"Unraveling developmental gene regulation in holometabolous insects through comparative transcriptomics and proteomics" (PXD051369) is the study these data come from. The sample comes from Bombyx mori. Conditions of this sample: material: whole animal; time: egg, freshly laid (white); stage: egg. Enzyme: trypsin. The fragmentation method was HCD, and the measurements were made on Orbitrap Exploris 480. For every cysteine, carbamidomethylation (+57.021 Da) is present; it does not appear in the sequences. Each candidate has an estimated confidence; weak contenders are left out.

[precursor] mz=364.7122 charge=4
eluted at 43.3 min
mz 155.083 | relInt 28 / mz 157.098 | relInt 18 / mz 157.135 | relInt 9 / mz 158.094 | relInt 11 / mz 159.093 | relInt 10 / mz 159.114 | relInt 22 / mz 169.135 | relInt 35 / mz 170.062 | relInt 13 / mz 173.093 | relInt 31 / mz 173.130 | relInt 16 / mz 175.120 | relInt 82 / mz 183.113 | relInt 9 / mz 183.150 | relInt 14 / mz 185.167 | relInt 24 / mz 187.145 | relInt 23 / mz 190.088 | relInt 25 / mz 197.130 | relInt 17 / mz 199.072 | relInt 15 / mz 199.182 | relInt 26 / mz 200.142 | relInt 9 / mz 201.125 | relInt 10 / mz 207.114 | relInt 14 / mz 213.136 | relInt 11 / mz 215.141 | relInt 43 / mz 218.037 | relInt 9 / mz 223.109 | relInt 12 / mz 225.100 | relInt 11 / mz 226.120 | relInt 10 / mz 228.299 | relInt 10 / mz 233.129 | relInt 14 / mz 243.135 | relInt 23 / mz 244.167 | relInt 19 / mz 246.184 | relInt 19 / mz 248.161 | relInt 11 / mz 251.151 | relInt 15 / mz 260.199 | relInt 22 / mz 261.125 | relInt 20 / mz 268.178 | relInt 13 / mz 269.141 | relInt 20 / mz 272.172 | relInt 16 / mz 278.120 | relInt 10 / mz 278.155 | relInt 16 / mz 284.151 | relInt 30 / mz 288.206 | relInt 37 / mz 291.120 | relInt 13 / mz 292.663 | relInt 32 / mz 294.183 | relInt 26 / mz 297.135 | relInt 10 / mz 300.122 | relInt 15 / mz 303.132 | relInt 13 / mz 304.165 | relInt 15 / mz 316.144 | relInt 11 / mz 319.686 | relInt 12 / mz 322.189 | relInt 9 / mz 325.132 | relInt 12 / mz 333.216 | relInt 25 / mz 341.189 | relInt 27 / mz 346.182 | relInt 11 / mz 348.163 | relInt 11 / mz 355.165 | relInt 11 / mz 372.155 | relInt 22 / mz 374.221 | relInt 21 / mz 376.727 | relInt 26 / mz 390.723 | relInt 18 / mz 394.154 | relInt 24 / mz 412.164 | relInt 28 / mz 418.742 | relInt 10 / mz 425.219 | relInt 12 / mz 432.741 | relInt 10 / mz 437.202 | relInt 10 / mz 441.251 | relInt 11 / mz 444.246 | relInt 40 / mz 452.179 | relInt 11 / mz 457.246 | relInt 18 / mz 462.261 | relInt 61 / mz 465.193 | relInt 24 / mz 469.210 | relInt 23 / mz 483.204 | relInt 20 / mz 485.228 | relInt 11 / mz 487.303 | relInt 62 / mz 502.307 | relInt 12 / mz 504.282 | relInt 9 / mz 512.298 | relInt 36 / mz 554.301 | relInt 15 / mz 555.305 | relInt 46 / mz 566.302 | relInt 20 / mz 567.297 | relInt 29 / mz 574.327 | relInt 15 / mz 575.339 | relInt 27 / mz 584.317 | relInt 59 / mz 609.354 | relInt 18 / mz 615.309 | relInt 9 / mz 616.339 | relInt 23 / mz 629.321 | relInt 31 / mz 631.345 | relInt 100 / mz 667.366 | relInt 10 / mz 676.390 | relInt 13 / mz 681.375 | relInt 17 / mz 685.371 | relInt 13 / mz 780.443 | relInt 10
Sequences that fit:
  KRPSDPVTIESVK (confidence 99%)
Monoisotopic mass: 1454.8093 Da
Mass error: +7.1 ppm
Explained intensity: 24%
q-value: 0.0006
Precursor neutral mass: 1454.820 Da
Residues the ladder does not order: K1-S4, V12-K13
Matched peaks: y(2) +VK 246.184, y(3) +S 333.216, y(4) +E 462.261, y(5) +I 575.339, y(6) +T 676.390, b(4)³⁺ 157.098, b(5) +D 584.317, b(5)²⁺ 292.663, b(6) +P 681.375, b(6)²⁺ 341.189, b(7) +V 780.443, b(7)²⁺ 390.723, b(8)²⁺ +T 441.251, y(4)-H2O 444.246, b(2)-NH3 268.178, b(5)-H2O 566.302, b(5)-NH3 567.297, b(5)-NH3²⁺ 284.151, b(8)-NH3²⁺ 432.741, internal PSD 300.122